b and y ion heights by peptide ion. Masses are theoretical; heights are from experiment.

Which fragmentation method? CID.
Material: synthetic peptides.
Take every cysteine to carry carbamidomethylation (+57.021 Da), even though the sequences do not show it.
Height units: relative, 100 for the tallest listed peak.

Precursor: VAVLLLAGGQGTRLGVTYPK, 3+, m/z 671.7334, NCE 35
244.166 8 y2
270.181 7 b3
304.176 1 y5++
383.265 9 b4
389.229 1 y7++
407.229 7 y3
467.279 9 y8++
496.349 21 b5
508.277 7 y4
517.803 13 y9++
546.314 25 y10++
607.345 5 y5
609.433 50 b6
610.343 51 y11++
618.875 11 b13++
638.854 21 y12++
664.366 14 y6
667.365 1 y13++
680.471 19 b7
702.883 100 y14++
703.928 37 b15++
737.492 12 b8
753.462 6 b16++
759.425 100 y15++
777.451 13 y7
794.513 3 b9
803.986 11 b17++
815.967 65 y16++
872.509 44 y17++
885.517 3 b18++
922.572 42 b10
933.552 1 y8
934.044 1 b19++
957.562 5 y19++
979.594 4 b11
1034.599 1 y9
1080.641 3 b12
1091.621 14 y10
1219.679 1 y11
1236.742 1 b13
1349.826 1 b14
1406.848 1 b15
1505.916 1 b16

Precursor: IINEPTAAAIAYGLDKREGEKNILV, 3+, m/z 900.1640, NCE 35
341.218 2 b3
344.254 1 y3
358.221 1 y6++
470.261 4 b4
529.304 1 y9++
567.314 1 b5
586.392 1 y5
593.351 3 y10++
650.865 1 y11++
668.361 1 b6
707.407 1 y12++
715.435 1 y6
735.917 1 y13++
739.398 1 b7
772.456 1 y7
810.436 1 b8
817.449 1 y14++
852.968 2 y15++
881.473 1 b9
909.510 1 y16++
945.028 2 y17++
964.018 1 b18++
980.547 4 y18++
992.529 1 b19++
994.557 1 b10
1016.065 1 y19++
1057.050 3 b20++
1057.600 1 y9
1065.594 1 b11
1066.589 3 y20++
1115.115 100 y21++
1121.097 1 b21++
1178.119 3 b22++
1179.637 15 y22++
1185.695 2 y10
1228.657 5 b12
1234.661 1 b23++
1236.658 84 y23++
1285.679 1 b13
1293.200 1 y24++
1300.722 1 y11
1398.763 1 b14
1513.790 1 b15

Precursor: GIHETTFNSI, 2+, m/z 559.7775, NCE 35
171.113 1 b2
219.134 23 y2
308.172 4 b3
320.158 1 b6++
333.177 9 y3
393.693 1 b7++
437.214 6 b4
450.714 7 b8++
480.245 16 y4
494.230 100 b9++
531.267 1 y9++
538.262 11 b5
581.293 4 y5
639.310 15 b6
682.341 2 y6
786.378 26 b7
811.383 2 y7
900.421 50 b8
948.442 1 y8
987.453 18 b9

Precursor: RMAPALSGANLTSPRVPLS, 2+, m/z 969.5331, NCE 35
288.149 1 b2
316.187 1 y3
359.186 2 b3
415.255 2 y4
428.229 20 b9++
456.239 1 b4
485.250 2 b10++
485.290 2 y9++
527.276 4 b5
541.792 3 b11++
542.311 2 y10++
571.356 3 y5
592.316 2 b12++
606.341 2 y12++
640.360 5 b6
649.857 6 y13++
668.409 16 y6
684.359 5 b14++
706.399 3 y14++
727.392 6 b7
755.441 10 y7
762.409 58 b15++
784.413 2 b8
790.444 13 y16++
811.943 10 b16++
855.451 11 b9
856.489 10 y8
860.470 17 b17++
891.483 6 y18++
917.012 100 b18++
1082.578 8 b11
1083.616 9 y10
1154.653 3 y11
1183.625 13 b12
1211.674 6 y12
1270.657 21 b13
1298.706 7 y13
1367.710 3 b14
1411.790 4 y14
1482.828 3 y15
1523.811 1 b15
1579.880 10 y16
1622.880 1 b16
1650.917 7 y17
1719.932 1 b17
1781.958 5 y18

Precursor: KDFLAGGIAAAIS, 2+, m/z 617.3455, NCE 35
219.134 5 y2
244.129 1 b2
290.171 1 y3
345.184 1 b7++
361.208 1 y4
391.198 1 b3
432.245 4 y5
437.245 1 b9++
472.764 4 b10++
504.282 9 b4
508.282 43 b11++
545.329 1 y6
564.824 100 b12++
575.319 11 b5
602.351 1 y7
632.340 2 b6
659.372 4 y8
689.362 3 b7
730.409 4 y9
802.446 11 b8
843.493 1 y10
873.483 6 b9
944.520 11 b10
990.562 1 y11
1015.557 53 b11
1105.589 1 y12
1128.641 1 b12

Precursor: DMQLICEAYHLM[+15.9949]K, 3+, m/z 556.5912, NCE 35
204.120 1 y3++
247.075 8 b2
272.649 1 y4++
294.148 1 y2
354.181 1 y5++
375.133 9 b3
389.699 4 y6++
407.232 4 y3
488.217 13 b4
534.236 22 y8++
544.291 14 y4
590.778 28 y9++
601.301 6 b5
631.271 2 b10++
647.320 71 y10++
707.354 2 y5
711.349 100 y11++
761.330 4 b12++
761.332 4 b6
776.870 1 y12++
778.392 2 y6
890.375 1 b7
907.434 1 y7
1067.465 1 y8
1124.475 1 b9
1180.549 1 y9
1261.534 1 b10
1293.633 1 y10

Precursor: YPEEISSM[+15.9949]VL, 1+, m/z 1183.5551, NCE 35
378.206 1 y3
390.166 3 b3
465.238 1 y4
519.209 10 b4
552.270 2 y5
632.293 37 b5
665.354 6 y6
719.325 14 b6
794.396 4 y7
806.357 9 b7
923.439 3 y8
953.392 30 b8
1020.492 6 y9
1052.460 100 b9

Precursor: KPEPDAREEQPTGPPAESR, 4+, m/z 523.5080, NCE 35
175.119 6 y1
178.102 1 b3++
196.100 1 y3++
226.155 3 b2
262.151 15 y2
265.477 1 b7+++
280.145 5 y5++
284.142 2 b5++
328.672 72 y6++
351.505 1 b9+++
355.198 1 b3
357.182 25 y7++
391.194 5 y3
394.191 6 b10+++
397.711 3 b7++
407.706 6 y8++
452.250 8 b4
456.233 17 y9++
460.225 57 b12+++
462.231 11 y4
462.233 11 b8++
479.232 18 b13+++
485.239 6 y13+++
508.918 16 y14+++
511.583 29 b14+++
526.754 1 b9++
547.261 2 y15+++
559.283 69 y5
567.277 77 b5
567.613 77 b16+++
579.611 1 y16+++
584.783 2 y11++
590.783 39 b10++
610.627 4 b17+++
622.626 2 y17+++
638.314 2 b6
639.310 1 b11++
639.638 1 b18+++
649.305 17 y12++
656.336 30 y6
689.833 51 b12++
713.358 35 y7
718.344 100 b13++
727.355 4 y13++
766.871 5 b14++
794.416 1 b7
814.405 3 y8
820.387 3 y15++
850.916 1 b16++
911.458 1 y9
915.437 1 b17++
923.458 1 b8
933.435 1 y17++
958.953 1 b18++
981.961 1 y18++
1052.501 1 b9
1277.612 1 b11

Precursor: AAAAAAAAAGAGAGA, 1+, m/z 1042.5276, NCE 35
356.193 1 b5
427.230 3 b6
474.231 1 y7
498.267 6 b7
545.268 3 y8
569.304 16 b8
616.305 4 y9
640.341 19 b9
687.342 1 y10
697.363 29 b10
758.379 1 y11
768.400 43 b11
825.421 70 b12
896.458 100 b13
900.453 1 y13
953.480 64 b14
971.490 2 y14

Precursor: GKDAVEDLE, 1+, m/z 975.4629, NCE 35
301.151 2 b3
372.188 2 b4
376.171 1 y3
471.256 14 b5
505.214 1 y4
600.299 20 b6
604.282 3 y5
675.320 4 y6
715.326 44 b7
790.346 1 y7
828.410 100 b8
918.441 1 y8